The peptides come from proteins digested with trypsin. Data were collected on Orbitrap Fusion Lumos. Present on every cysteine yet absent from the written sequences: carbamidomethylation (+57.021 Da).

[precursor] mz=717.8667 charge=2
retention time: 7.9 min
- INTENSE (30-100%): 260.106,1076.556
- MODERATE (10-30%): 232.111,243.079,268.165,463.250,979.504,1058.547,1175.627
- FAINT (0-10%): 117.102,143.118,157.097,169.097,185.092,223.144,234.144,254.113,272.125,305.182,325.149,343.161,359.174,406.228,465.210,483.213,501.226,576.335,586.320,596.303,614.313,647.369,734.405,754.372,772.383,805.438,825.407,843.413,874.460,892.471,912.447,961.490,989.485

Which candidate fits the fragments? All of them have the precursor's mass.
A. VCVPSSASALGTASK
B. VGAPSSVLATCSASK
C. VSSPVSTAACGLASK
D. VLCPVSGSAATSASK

A fits best. The number of matched b and y ions is 14 for A, 3 for B, 2 for C and 2 for D.

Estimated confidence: 0.99
Ion assignments: 157.097 [PS-CO internal]; 185.092 [PS internal]; 232.111 [a2+]; 234.144 [y2+]; 254.113 [PSS-H2O internal]; 260.106 [b2+]; 272.125 [PSS internal]; 305.182 [y3+]; 343.161 [PSSA internal]; 359.174 [b3+]; 406.228 [y4+]; 463.250 [y5+]; 501.226 [PSSASA internal]; 576.335 [y6+]; 647.369 [y7+]; 734.405 [y8+]; 805.438 [y9+]; 874.460 [y10-H2O+]; 892.471 [y10+]; 961.490 [y11-H2O+]; 979.504 [y11+]; 1058.547 [y12-H2O+]; 1076.556 [y12+]; 1175.627 [y13+]